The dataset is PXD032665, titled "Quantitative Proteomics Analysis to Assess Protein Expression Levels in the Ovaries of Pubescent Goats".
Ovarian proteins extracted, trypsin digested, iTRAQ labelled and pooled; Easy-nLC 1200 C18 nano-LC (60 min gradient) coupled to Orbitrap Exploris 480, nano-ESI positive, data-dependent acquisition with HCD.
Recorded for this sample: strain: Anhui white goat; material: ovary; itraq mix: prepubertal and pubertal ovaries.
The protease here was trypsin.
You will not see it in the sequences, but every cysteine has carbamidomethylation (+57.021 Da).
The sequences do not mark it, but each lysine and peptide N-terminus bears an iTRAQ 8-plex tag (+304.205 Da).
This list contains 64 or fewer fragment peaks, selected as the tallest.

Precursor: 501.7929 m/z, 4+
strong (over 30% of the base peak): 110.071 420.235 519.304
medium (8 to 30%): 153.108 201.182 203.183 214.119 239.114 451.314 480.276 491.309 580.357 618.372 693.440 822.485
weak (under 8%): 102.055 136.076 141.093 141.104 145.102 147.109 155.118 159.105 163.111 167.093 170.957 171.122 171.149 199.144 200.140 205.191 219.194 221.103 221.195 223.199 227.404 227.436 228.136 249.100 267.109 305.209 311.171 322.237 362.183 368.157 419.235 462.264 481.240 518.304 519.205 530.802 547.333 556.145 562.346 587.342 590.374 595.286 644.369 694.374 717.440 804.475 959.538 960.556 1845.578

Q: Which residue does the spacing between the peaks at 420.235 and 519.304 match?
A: The two peaks differ by 99.069; this matches valine (V), residue mass 99.068.

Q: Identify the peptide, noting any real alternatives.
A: DVVVNLTHELEK
Chance of being right: 99%

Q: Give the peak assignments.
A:
y1	451.314
y2	580.357
y3	693.440
y4	822.485
y5	959.538
y5²⁺	480.276
y6²⁺	530.802
y7²⁺	587.342
y8²⁺	644.369
b1	420.235
b2	519.304
b3	618.372
b4	717.440
y2-H2O	562.346
y4-H2O	804.475
a2	491.309
a3	590.374
int(VV-CO)	171.149
int(VV)	199.144
int(VN)	214.119
int(TH-H2O)	221.103
int(TH)	239.114
int(HE)	267.109
int(THE)	368.157
int(LTHE)	481.240
imm(E)	102.055
imm(H)	110.071
cleaved tag	305.209

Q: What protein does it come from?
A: Tuftelin-interacting protein 11 (TFIP11, A0A452EYY0), residues 347 to 358 (not unique: other genes encoding it, 1).

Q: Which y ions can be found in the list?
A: y1, y2, y3, y4, y5, y6, y7 and y8.

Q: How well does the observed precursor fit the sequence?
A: We calculate m/z 501.7951, so the error is -4.4 ppm.